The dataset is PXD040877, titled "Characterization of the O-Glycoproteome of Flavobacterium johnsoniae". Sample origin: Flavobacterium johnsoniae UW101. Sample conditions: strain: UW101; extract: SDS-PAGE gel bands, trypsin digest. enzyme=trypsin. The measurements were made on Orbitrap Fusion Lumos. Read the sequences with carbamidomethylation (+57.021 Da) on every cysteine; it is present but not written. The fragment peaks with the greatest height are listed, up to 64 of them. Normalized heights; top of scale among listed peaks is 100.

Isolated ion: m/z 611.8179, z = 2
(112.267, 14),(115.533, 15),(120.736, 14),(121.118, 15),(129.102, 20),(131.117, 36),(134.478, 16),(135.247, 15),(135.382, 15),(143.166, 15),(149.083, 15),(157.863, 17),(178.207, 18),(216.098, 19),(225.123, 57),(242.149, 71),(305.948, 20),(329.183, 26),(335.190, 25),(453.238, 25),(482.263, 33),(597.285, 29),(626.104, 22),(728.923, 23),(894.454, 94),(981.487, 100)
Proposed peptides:
1. LQSPSIDFTSK, 99%
Modifications: none | Elemental formula: C54H87N13O19 | Share of listed intensity explained: 62% | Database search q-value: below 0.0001 | Protein: Uncharacterized protein (Fjoh_1132, A5FKV9) | Measured neutral mass: 1221.621 Da | Order not shown by the fragments: L1-Q2, P4-I6, T9-K11
Marked peaks: y(3) = 335.190, y(4) = 482.263, y(5) = 597.285, y(8) = 894.454, y(9) = 981.487, b(2) = 242.149, b(3) = 329.183, y(1)-H2O = 129.102, b(2)-NH3 = 225.123, int QS = 216.098